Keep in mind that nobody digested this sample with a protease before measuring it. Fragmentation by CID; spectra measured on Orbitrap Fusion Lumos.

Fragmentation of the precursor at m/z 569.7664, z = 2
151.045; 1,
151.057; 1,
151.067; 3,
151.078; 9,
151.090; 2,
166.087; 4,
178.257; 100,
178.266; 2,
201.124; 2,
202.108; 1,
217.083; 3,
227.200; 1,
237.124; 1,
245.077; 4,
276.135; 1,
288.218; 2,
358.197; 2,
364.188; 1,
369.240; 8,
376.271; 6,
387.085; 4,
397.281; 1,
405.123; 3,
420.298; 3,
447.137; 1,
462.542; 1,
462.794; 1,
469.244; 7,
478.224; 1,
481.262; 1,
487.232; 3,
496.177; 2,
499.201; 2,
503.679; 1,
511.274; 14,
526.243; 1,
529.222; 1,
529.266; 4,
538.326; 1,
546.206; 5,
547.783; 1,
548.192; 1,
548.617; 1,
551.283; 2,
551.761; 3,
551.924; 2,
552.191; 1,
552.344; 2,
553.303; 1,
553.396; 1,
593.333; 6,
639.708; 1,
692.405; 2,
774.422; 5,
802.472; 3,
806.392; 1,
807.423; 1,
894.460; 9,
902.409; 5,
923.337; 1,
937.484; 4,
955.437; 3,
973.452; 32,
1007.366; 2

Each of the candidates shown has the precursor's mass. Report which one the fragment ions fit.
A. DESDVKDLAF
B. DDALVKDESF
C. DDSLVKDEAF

Selected: A, DESDVKDLAF. Matched b and y ions stand at 12 for A, 3 for B and 5 for C.

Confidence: 99%
Identified fragments: 166.087: y1 +F, 237.124: y2 +A, 593.333: y5 +KDL, 692.405: y6 +V, 807.423: y7 +D, 894.460: y8 +S, 245.077: b2 +DE, 447.137: b4 +SD, 546.206: b5 +V, 902.409: b8 +KDL, 973.452: b9 +A, 487.232: b9^2, 955.437: b9-H2O, 478.224: b9-H2O^2, 217.083: a2